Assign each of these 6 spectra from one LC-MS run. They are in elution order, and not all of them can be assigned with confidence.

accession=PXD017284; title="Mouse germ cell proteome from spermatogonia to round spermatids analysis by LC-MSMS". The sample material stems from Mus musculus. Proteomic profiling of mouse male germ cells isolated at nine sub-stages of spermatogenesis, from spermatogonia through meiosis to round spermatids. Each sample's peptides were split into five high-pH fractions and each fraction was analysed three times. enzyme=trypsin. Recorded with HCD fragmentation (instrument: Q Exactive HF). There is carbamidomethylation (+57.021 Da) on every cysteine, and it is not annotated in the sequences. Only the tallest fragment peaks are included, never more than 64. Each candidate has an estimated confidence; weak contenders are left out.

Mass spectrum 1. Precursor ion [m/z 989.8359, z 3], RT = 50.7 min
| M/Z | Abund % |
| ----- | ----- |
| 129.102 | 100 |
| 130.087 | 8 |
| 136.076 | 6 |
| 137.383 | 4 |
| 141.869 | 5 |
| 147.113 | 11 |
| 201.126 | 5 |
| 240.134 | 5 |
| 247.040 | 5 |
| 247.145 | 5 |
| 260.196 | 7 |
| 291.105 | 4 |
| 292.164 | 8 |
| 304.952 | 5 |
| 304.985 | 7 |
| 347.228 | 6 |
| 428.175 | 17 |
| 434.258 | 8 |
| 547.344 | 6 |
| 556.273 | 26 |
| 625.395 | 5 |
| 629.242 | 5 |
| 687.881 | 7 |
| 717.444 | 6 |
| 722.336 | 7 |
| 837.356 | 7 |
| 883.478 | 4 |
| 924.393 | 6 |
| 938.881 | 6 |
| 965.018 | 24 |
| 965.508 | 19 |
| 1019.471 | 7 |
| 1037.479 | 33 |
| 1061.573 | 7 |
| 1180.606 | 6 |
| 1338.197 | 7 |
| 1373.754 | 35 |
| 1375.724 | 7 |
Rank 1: KYSEVDDSLPSGGEKPSKNETGLLSSIK at M+2
Estimated confidence: 0.90
Molecular formula: C127H209N33O48 | Bonds covered: 13 of 27 | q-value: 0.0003 | Order not fixed by the main ion series: K1-Y2, S3-D6, P10-K15, P16-K18, N19-T21, G22-L23
Assignments: y(1)-H2O (129.102); y(1)-NH3 (130.087); immonium Y (136.076); y(1) (147.113); y(2) (260.196); b(2) (292.164); y(3) (347.228); int PSGGE (428.175); y(4) (434.258); y(5) (547.344); int PSKNE (556.273); y(7) (717.444); b(6) (722.336); b(7) (837.356); b(8) (924.393); y(19)++ (965.018); b(9)-H2O (1019.471); b(9) (1037.479); y(10) (1061.573); y(13) (1373.754)

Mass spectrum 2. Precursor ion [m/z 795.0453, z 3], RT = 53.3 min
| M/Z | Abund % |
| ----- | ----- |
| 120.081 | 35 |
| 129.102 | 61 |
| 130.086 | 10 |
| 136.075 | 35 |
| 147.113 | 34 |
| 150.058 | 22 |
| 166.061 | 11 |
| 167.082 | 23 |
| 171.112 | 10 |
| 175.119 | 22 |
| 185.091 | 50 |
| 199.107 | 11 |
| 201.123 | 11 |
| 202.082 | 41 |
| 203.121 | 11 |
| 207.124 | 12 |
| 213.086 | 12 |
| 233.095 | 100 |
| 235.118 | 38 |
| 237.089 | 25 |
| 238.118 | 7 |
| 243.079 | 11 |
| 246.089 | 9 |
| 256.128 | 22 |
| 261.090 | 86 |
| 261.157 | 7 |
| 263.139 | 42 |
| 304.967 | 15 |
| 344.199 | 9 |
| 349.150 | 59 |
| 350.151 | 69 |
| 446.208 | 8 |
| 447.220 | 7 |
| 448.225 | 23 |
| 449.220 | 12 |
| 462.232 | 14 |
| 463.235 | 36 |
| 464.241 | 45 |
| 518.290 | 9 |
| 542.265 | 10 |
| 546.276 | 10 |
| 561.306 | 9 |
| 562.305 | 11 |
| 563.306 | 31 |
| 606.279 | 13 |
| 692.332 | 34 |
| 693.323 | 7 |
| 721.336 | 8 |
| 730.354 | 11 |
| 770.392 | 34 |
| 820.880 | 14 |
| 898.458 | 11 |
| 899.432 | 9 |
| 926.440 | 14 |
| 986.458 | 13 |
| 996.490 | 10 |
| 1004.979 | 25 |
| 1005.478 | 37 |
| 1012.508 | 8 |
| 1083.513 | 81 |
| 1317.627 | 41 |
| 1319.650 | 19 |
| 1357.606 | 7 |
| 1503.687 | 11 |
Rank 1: EMLPGTLHGEPHPSEGPWGTPR at M+1
Estimated confidence: 0.99
Molecular formula: C105H156N30O32S | Bonds covered: 10 of 21 | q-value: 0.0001 | Order not fixed by the main ion series: E1-M2, P4-L7, G9-E10, P11-H12, G16-P21
Assignments: y(1) (175.119); a(2) (233.095); int PGT-H2O (238.118); b(2)-H2O (243.079); int PGT (256.128); b(2) (261.090); y(10)++ (542.265); y(7) (770.392); y(15)++ (820.880); y(8) (899.432); y(9) (986.458); y(19)++ (1004.979); y(19)++ 13C (1005.478); y(10) (1083.513); y(12) (1317.627); y(14) (1503.687)

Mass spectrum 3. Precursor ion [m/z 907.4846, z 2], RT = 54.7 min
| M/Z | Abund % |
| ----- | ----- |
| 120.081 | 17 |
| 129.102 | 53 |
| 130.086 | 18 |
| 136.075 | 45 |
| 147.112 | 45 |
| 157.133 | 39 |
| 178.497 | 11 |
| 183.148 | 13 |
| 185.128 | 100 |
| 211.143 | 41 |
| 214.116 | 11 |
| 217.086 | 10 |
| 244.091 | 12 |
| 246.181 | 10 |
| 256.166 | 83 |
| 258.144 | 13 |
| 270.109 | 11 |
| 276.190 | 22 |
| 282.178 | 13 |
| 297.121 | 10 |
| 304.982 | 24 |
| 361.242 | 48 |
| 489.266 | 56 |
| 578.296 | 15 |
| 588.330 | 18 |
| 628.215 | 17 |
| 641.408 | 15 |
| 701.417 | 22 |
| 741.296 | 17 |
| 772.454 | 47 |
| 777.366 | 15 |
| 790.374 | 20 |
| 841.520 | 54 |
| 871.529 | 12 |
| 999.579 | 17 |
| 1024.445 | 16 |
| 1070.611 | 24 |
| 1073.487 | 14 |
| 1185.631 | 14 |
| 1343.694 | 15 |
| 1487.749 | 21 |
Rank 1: LAAAGSGTDAQVALVNEVK
Estimated confidence: 0.99
Molecular formula: C77H132N22O28 | Bonds covered: 14 of 18 | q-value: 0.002 | Peptide ends: one end was not made by the enzyme | Order not fixed by the main ion series: L1-A2, G5-S6, G7-T8, N16-E17
Assignments: y(1)-H2O (129.102); y(1)-NH3 (130.086); y(1) (147.112); a(2) (157.133); b(2) (185.128); int VN (214.116); int NE (244.091); y(2) (246.181); b(3) (256.166); y(4) (489.266); y(5) (588.330); y(6) (701.417); y(7) (772.454); y(8) (871.529); y(9) (999.579); y(10) (1070.611); y(11) (1185.631); y(13) (1343.694); y(15) (1487.749)

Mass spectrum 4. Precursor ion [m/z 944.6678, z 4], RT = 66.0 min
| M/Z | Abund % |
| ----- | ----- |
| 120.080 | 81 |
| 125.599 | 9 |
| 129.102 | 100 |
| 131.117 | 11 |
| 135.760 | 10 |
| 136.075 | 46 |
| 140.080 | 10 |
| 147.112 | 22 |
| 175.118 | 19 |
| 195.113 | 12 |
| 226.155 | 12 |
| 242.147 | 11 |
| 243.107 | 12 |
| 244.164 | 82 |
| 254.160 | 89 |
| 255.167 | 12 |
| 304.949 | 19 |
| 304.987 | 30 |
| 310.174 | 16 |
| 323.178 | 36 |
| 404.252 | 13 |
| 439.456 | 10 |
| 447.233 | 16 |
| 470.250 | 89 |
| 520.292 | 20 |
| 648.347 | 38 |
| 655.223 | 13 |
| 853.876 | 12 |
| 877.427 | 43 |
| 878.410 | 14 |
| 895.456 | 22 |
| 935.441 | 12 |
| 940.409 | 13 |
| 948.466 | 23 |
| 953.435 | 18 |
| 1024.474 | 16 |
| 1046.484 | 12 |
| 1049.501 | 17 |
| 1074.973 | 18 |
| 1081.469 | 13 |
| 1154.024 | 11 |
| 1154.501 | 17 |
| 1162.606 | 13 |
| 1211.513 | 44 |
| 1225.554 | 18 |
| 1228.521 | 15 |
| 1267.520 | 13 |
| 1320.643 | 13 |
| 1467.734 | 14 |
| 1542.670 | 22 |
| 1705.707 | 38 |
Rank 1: KFMIQGGDFSNQN[+0.9840]GTGGESIYGEKFEDENFHYK at M+1
Estimated confidence: 0.85
Molecular formula: C167H236N42O57S | Bonds covered: 17 of 32 | Order not fixed by the main ion series: K1-I4, G6-D8, S10-N11, G14-T15, G17-E18, S19-I20, G22-K24, E26-F30
Assignments: immonium F (120.080); y(1)-H2O (129.102); immonium Y (136.075); y(1) (147.112); int QGG (243.107); y(2) (310.174); y(3) (447.233); b(4) (520.292); b(5) (648.347); b(8) (877.427); y(15)++ (953.435); b(9) (1024.474); y(17)++ (1046.484); y(18)++ (1074.973); y(8) (1081.469); y(20)++ (1154.024); y(21)++ (1211.513); b(11) (1225.554); y(9) (1228.521); y(12) (1542.670); y(13) (1705.707)

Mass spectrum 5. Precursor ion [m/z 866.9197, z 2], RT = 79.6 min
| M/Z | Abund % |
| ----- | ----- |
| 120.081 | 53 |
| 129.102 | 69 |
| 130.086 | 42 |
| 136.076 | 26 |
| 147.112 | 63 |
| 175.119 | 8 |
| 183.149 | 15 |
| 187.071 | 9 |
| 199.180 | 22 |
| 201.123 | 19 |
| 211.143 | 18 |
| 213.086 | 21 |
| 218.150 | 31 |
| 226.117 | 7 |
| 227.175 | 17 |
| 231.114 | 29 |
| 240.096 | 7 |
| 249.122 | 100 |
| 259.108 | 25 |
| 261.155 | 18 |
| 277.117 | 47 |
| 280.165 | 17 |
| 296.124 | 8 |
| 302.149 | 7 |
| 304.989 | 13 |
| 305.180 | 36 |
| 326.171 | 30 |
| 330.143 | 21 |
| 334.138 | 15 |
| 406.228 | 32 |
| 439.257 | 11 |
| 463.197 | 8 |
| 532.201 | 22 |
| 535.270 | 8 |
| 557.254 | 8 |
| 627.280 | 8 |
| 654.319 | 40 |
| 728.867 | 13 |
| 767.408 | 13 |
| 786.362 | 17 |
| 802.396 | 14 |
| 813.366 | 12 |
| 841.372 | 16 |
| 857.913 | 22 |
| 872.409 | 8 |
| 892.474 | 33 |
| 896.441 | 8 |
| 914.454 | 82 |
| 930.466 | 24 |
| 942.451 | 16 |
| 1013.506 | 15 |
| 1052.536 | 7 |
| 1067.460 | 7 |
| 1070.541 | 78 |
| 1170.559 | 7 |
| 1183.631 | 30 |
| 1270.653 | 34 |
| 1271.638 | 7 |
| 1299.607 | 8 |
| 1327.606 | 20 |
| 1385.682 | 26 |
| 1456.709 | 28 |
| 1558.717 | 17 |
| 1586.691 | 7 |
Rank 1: unassigned

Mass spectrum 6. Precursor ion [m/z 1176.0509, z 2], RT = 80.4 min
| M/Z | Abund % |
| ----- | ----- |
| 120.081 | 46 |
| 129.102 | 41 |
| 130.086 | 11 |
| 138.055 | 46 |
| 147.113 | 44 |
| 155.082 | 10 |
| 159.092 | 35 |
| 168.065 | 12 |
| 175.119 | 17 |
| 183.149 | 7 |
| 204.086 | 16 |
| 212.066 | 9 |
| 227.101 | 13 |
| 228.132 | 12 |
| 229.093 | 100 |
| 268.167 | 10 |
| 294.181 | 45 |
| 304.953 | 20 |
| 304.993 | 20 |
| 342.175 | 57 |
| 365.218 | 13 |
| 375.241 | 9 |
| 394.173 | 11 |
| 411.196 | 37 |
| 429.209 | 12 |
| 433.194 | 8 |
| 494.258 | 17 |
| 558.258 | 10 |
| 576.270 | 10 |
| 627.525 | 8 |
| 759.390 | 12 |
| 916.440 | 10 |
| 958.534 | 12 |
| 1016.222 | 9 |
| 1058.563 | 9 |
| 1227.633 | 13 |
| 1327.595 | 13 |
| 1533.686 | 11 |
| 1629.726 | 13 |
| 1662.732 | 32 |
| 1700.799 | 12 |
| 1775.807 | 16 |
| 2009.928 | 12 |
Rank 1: NNLSFIETSALDSTNVEEAFK and a sodium ion in place of a proton (+21.982 Da), position not fixed by the fragments
Estimated confidence: 0.90
Assignments: immonium F (120.081); y(1)-H2O (129.102); y(1)-NH3 (130.086); y(1) (147.113); b(2)-NH3 (212.066); int NL (228.132); b(2) (229.093); y(2) (294.181); b(3) (342.175); y(3) (365.218); b(4)-H2O (411.196); b(4) (429.209); y(4) (494.258); b(5)-H2O (558.258); b(5) (576.270); b(12) (1327.595); y(14) (1533.686); b(15) (1629.726); y(15) (1662.732); y(16) (1775.807); y(18) (2009.928)